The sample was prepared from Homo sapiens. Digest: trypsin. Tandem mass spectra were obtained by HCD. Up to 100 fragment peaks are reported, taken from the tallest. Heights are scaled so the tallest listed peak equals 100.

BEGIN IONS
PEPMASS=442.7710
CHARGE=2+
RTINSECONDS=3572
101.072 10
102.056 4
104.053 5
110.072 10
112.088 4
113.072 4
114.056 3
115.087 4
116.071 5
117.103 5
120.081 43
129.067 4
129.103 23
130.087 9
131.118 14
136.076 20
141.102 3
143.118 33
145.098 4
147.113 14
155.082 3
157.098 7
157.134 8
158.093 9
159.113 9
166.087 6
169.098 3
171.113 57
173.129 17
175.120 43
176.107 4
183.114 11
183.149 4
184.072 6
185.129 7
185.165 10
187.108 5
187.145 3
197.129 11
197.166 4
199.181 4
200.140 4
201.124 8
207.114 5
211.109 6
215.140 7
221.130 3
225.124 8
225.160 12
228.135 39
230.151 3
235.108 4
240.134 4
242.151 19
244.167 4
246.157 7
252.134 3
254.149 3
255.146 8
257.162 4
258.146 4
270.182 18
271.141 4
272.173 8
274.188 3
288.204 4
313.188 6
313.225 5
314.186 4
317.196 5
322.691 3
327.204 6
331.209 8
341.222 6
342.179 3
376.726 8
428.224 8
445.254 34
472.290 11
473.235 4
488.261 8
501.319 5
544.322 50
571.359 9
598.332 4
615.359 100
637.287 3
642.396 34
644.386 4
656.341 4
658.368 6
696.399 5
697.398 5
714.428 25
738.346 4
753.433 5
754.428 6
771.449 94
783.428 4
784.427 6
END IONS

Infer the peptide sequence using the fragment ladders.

Taking the precursor at m/z 442.7710 with its charge of 2+, we get a neutral mass of 883.527 Da.

y ladder as read from the C-terminus, with water plus a proton (19.018) as the base:
y1 175.120: +156.102 = R
y2 274.188: +99.068 = V
y3 331.209: +57.021 = G
y4 445.254: +114.045 = N
y5 544.322: +99.068 = V
y6 615.359: +71.037 = A
y7 714.428: +99.069 = V
y8 771.449: +57.021 = G
Last y -> MH+ (whole peptide): 113.09 = L/I

b ions, from the N-terminus, starting at a proton (1.007):
b2 171.113: +170.106 = possibly A + V, or G + L/I (order not shown)
b3 270.182: +99.069 = V
b4 341.222: +71.040 = A

Matched to IGVAVNGVR, 883.524 Da calc. Note that the steps do not separate L from I.

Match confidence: 99%
Peak assignments:
| m/z | ion |
|---|---|
| 112.09 | immonium R-NH3 |
| 129.10 | internal GV-CO |
| 143.12 | a(2) |
| 157.10 | internal GV |
| 158.09 | y(1)-NH3 |
| 171.11 | b(2) |
| 175.12 | y(1) |
| 228.14 | internal GVA |
| 257.16 | y(2)-NH3 |
| 270.18 | b(3) |
| 271.14 | internal VNG |
| 274.19 | y(2) |
| 313.23 | a(4) |
| 314.19 | y(3)-NH3 |
| 327.20 | internal GVAV |
| 331.21 | y(3) |
| 341.22 | b(4) |
| 342.18 | internal AVNG |
| 428.22 | y(4)-NH3 |
| 445.25 | y(4) |
| 544.32 | y(5) |
| 598.33 | y(6)-NH3 |
| 615.36 | y(6) |
| 697.40 | y(7)-NH3 |
| 714.43 | y(7) |
| 754.43 | y(8)-NH3 |
| 771.45 | y(8) |